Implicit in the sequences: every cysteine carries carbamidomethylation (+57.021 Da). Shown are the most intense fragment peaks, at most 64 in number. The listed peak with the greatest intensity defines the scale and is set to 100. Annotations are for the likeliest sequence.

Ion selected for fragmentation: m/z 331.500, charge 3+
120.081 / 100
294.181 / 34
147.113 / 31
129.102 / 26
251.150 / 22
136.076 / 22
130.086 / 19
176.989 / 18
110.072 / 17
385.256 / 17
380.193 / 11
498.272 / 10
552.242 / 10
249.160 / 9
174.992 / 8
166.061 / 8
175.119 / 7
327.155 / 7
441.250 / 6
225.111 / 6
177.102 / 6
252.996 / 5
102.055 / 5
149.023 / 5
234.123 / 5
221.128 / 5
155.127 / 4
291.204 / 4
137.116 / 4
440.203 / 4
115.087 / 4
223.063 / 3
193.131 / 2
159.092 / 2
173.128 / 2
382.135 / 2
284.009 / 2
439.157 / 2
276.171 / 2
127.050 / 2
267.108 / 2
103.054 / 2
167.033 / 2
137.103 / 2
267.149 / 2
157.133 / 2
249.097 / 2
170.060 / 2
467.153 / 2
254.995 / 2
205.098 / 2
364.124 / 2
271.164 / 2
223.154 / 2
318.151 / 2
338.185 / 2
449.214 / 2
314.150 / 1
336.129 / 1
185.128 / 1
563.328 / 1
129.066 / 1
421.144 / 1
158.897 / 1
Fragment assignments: 147.113 y1 +K, 294.181 y2 +F, 441.250 y3 +F, 221.128 y3^2, 498.272 y4 +G, 440.203 y7^2 +HEN[Deamidated], 251.150 b2 +IH, 380.193 b3 +E, 552.242 b5 +N[Deamidated]G, 129.102 y1-18, 130.086 y1-17, 276.171 y2-18, 223.154 a2, 177.102 internal GF-28, 205.098 internal GF, 249.097 internal HE-18, 267.108 internal HE, 364.124 internal HEN[Deamidated]-18, 382.135 internal HEN[Deamidated], 439.157 internal HEN[Deamidated]G, 102.055 immonium E, 110.072 immonium H, 120.081 immonium F
Possible identities:
* IHEN[Deamidated]GFFK	0.99
Molecular formula: C47H65N11O13 | Calculated monoisotopic mass: 991.4763 Da | Explained intensity: 64% | Bond coverage: 7 of 7

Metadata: The origin of the sample is Homo sapiens. enzyme=trypsin. The experiment used HCD for fragmentation.